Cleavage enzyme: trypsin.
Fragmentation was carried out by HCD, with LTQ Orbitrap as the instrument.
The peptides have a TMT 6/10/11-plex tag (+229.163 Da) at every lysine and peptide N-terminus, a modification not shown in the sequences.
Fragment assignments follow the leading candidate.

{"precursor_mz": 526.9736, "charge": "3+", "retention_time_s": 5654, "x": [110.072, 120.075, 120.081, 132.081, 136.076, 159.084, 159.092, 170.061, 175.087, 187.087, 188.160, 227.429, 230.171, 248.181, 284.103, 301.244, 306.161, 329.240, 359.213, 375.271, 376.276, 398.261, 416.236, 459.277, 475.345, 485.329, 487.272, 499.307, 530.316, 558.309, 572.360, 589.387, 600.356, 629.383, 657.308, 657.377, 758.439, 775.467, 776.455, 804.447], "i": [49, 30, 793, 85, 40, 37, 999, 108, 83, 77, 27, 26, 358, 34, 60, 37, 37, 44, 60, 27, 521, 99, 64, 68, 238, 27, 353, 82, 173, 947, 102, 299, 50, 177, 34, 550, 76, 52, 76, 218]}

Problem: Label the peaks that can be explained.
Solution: 376.276 [y_1], 475.345 [y_2], 589.387 [y_3], 775.467 [y_4], 359.213 [b_1], 416.236 [b_2], 487.272 [b_3], 558.309 [b_4], 657.377 [b_5], 804.447 [b_6], 572.360 [y_3-17], 758.439 [y_4-17], 459.277 [a_3], 530.316 [a_4], 629.383 [a_5], 776.455 [a_6], 120.081 [Imm-F], 159.092 [Imm-W], 230.171 [whole tag]

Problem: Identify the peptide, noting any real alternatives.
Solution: EGAAVFWNVK, probability 99%

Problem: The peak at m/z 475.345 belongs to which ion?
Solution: m/z 475.345 is identified as y_2, representing the last 2 residues (VK), charge 1+.

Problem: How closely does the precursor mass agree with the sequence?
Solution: Calculated m/z 526.9730 implies an error of +1.1 ppm.